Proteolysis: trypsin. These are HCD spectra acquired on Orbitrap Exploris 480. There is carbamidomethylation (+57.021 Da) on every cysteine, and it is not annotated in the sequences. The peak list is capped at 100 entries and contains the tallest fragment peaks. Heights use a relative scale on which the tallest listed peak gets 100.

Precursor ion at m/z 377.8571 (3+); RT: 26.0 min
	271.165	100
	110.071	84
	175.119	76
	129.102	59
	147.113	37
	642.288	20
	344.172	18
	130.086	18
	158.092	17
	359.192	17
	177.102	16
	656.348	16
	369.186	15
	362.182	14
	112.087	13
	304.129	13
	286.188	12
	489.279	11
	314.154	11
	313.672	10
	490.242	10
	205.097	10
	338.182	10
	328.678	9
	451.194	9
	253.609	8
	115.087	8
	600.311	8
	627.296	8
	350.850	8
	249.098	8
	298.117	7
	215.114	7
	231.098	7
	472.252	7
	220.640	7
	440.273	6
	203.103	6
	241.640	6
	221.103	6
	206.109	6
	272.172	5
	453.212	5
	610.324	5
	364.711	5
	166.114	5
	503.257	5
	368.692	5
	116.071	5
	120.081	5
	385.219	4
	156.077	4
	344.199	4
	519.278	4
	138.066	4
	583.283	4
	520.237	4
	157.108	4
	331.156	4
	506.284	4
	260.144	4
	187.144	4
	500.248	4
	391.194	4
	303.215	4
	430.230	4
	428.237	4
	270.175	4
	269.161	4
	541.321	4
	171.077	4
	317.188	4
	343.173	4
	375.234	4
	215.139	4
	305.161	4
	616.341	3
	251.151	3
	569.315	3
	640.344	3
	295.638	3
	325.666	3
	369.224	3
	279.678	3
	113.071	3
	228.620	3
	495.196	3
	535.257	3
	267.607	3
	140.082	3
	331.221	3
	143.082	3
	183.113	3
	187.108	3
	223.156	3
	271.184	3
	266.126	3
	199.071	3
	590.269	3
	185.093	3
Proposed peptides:
* M[Oxidation]NTISEHKR | fairly high, 95%
PTMs: oxidation on M1
Molecular formula: C45H78N16O16S
Calculated monoisotopic mass: 1130.5502 Da
Intensity explained: 27%
Order not shown by the fragments: M1-T3
Fragment ions: {"110.071": "Imm-H", "112.087": "Imm-R-NH3", "157.108": "y1-H2O", "158.092": "y1-NH3", "175.119": "y1", "220.640": "y3++", "286.188": "y2-NH3", "303.215": "y2", "328.678": "y5++", "385.219": "y6++", "440.273": "y3", "569.315": "y4", "656.348": "y5"}